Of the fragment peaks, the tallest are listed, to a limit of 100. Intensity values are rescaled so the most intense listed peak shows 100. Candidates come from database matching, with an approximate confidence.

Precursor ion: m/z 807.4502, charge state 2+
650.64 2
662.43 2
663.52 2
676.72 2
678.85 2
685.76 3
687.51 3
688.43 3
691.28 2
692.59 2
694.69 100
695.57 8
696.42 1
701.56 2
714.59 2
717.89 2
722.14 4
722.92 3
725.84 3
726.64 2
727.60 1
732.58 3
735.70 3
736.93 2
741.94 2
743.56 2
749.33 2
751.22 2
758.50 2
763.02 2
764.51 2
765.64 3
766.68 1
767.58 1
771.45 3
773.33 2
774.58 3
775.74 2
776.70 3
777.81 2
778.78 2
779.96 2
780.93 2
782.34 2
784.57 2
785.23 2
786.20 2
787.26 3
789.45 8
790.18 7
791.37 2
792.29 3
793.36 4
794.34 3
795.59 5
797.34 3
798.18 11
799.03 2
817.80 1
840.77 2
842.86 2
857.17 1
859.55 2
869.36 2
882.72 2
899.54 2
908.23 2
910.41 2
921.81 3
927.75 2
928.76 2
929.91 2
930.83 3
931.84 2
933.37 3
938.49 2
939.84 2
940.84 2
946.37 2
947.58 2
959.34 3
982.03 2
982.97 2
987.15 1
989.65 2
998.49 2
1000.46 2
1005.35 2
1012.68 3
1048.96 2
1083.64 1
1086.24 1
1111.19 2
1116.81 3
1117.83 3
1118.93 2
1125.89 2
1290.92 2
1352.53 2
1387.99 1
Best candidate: LLPGGGATEMVVSAALK
Confidence: 80%
Other contenders: none of these, 20%
Precursor neutral mass: 1612.886 Da
Ion assignments:
687.51 y7
694.69 y15++
798.18 precursor-H2O++

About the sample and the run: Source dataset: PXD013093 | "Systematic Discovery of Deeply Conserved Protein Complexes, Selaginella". The sample was taken from Selaginella moellendorffii. The protease here was trypsin. Instrument: Orbitrap Fusion Lumos. Low-resolution MS/MS; allow 0.5 m/z on fragment masses.